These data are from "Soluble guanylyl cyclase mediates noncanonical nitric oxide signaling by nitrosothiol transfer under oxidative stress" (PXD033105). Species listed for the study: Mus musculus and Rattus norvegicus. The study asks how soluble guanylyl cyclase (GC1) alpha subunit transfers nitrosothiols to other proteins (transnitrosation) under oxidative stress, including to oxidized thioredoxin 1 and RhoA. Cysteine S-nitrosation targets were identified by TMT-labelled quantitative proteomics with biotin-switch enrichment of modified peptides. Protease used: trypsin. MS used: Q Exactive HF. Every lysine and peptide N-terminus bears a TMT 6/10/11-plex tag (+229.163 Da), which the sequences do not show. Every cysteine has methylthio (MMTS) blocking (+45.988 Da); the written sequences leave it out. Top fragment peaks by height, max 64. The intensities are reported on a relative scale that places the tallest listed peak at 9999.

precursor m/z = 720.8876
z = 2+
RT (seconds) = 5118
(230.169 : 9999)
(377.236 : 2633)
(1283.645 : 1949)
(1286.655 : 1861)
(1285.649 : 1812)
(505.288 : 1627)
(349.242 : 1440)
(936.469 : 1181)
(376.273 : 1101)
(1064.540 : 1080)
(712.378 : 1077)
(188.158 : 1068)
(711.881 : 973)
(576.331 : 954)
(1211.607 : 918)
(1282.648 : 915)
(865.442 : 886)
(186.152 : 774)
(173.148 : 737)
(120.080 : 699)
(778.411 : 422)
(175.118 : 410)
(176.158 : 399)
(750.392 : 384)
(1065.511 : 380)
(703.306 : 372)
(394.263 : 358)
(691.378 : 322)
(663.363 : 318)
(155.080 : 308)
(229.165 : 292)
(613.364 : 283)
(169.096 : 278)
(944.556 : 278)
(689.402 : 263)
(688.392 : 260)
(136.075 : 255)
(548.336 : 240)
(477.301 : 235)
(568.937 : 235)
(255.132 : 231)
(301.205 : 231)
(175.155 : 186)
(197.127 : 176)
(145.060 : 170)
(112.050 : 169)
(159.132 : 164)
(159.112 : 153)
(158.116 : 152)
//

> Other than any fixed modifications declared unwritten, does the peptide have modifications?
No.

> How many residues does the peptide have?
Residue count: 9.

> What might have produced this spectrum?
FQASSGEEK (almost certain)

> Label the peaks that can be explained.
Imm-F at 120.080; intact tag at 230.169; a1 at 349.242; y1 at 376.273; b1 at 377.236; a2 at 477.301; b2 at 505.288; a3 at 548.336; b3 at 576.331; b4 at 663.363; y4 at 691.378; prec-H2O++ at 711.881; prec-NH3++ at 712.378; b5 at 750.392; y5 at 778.411; y6 at 865.442; y8 at 1064.540; b8 at 1065.511

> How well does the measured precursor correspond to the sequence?
Referenced to the computed m/z of 720.8904, the error is -3.9 ppm.

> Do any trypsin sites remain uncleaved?
None present.